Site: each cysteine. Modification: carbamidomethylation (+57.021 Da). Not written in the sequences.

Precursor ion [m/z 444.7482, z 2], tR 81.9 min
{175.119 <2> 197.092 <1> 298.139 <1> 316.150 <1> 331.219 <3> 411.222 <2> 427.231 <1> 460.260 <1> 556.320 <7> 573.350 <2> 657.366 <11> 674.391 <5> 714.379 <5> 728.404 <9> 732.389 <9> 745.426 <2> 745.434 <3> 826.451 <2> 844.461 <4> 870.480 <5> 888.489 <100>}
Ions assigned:
175.119: y1
197.092: b2-18
298.139: b3-18
316.150: b3
331.219: y2
411.222: b4-18
460.260: y3
556.320: y4-17
573.350: y4
657.366: y5-17
674.391: y5
714.379: b6
728.404: y6-17
745.434: y6
888.489: parent
Likeliest peptide: (ac)-TATLERR
Probability: 0.99
Error: -0.7 ppm
Cleavages seen: 6 of 6
From protein: Photosystem II protein D1 (psbA, Q6YXN7)
Location: 2-8
Measured neutral mass: 887.482 Da

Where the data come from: Sample species: Physcomitrium patens. The proteins underwent trypsin digestion. The instrument used was LTQ Orbitrap Velos.